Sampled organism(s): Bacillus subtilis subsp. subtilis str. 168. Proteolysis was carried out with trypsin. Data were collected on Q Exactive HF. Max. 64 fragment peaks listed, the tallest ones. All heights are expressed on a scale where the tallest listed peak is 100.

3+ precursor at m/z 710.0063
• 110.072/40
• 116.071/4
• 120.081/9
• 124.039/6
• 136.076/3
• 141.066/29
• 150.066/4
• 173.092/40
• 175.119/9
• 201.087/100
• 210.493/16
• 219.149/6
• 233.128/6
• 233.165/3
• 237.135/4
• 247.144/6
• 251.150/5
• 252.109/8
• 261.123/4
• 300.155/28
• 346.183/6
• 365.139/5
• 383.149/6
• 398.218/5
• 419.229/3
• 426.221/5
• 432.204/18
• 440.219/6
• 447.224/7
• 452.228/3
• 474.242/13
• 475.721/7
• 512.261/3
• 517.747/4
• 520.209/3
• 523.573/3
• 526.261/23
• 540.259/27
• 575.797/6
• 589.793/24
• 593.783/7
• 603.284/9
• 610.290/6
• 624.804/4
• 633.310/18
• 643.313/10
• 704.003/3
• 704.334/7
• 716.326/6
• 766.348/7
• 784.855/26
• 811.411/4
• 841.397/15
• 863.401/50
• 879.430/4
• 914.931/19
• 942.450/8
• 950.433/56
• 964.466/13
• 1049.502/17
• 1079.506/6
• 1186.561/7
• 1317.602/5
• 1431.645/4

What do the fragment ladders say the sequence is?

For the precursor at m/z 710.0063 in charge state 3+, the neutral mass is 2126.997 Da.

y-ion ladder, read starting at the C-terminus, from H2O plus a proton (19.018):
y1 175.119: +156.101 = R
y3 346.183: +171.064 = a gap that fits G + N (order open)
y4 474.242: +128.059 = Q
y5 603.284: +129.042 = E
y6 766.348: +163.064 = Y
y7 863.401: +97.053 = P
y8 950.433: +87.032 = S
y9 1049.502: +99.069 = V
y10 1186.561: +137.059 = H
y11 1317.602: +131.041 = M
y12 1431.645: +114.043 = N
From the end of the y ladder to the whole peptide (MH+): 696.36 = a gap of unknown composition

The b ladder begins at 1.007 (a proton) and is read from the N-terminus:
b? 300.155: +299.148 = a gap that fits L/I + W (order open)
b? 447.224: +147.069 = F
b? 811.411: +364.187 = a gap of unknown composition
b? 942.450: +131.039 = M
b? 1079.506: +137.056 = H

Across the two ladders, b 447.224 to the complement of y 1431.645: 250.14 = a gap that fits H + L/I (order open)

From these steps alone: [299.148]F[250.14]NMHVSPYEQ[171.064]R.

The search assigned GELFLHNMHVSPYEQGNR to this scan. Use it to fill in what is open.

299.148 Da is GEL, whose residues add up to 299.148.
250.14 Da is LH, whose residues add up to 250.143.
171.064 Da is GN, whose residues add up to 171.064.
The peptide's calculated mass is 2126.996 Da.

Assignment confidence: near certain, 99%
Fragment ions:
y(1)	175.119
y(3)	346.183
y(4)	474.242
y(5)	603.284
y(6)	766.348
y(7)	863.401
y(7)^2	432.204
y(8)	950.433
y(8)^2	475.721
y(9)	1049.502
y(10)	1186.561
y(10)^2	593.783
y(11)	1317.602
y(12)	1431.645
y(12)^2	716.326
y(13)^2	784.855
y(14)^2	841.397
y(15)^2	914.931
y(15)^3	610.290
b(3)	300.155
b(4)	447.224
b(7)	811.411
b(8)	942.450
b(9)	1079.506
b(9)^2	540.259
b(10)^2	589.793
b(11)^2	633.310
a(4)	419.229
p-18^3	704.003
p-17^3	704.334
int. PY-28	233.128
int. HV	237.135
int. LH	251.150
int. HN	252.109
int. PY	261.123
int. HNM	383.149
int. FLH	398.218
int. FLHN	512.261
int. HNMH	520.209
H immonium	110.072
F immonium	120.081
Y immonium	136.076